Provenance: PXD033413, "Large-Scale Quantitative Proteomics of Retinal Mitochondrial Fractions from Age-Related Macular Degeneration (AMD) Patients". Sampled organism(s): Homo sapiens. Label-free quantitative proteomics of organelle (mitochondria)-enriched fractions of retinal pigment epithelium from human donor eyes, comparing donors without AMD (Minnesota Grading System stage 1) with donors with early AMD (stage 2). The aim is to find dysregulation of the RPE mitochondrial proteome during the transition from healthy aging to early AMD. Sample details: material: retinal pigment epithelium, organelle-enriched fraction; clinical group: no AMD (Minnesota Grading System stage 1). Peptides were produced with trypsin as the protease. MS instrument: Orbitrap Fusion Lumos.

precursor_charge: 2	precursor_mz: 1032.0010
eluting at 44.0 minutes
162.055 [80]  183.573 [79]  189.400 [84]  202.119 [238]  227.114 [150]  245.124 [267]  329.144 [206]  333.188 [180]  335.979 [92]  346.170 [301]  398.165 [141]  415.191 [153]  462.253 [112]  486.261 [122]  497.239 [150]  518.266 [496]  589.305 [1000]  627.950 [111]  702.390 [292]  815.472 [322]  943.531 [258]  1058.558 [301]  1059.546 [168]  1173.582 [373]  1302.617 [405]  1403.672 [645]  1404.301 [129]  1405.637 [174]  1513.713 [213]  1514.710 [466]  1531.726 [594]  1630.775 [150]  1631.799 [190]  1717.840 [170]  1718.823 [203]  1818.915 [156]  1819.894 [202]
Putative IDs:
#1 SR[Deamidated]TSVQTEDDQLIAGQSAR, 99%
PTMs: citrullination on R2 | Molecular formula: C82H139N27O35 | Monoisotopic mass: 2061.9927 Da | Bonds covered: 13 of 18 | Residues whose order the peaks leave open: S1-R2, S4-V5, G15-Q16, S17-R19
Fragment matches: 227.114 b2-H2O; 245.124 b2; 329.144 b3-NH3; 333.188 y3; 346.170 b3; 415.191 b4-H2O; 518.266 y5; 589.305 y6; 702.390 y7; 815.472 y8; 943.531 y9; 1058.558 y10; 1173.582 y11; 1302.617 y12; 1403.672 y13; 1513.713 y14-H2O; 1514.710 y14-NH3; 1531.726 y14; 1717.840 y16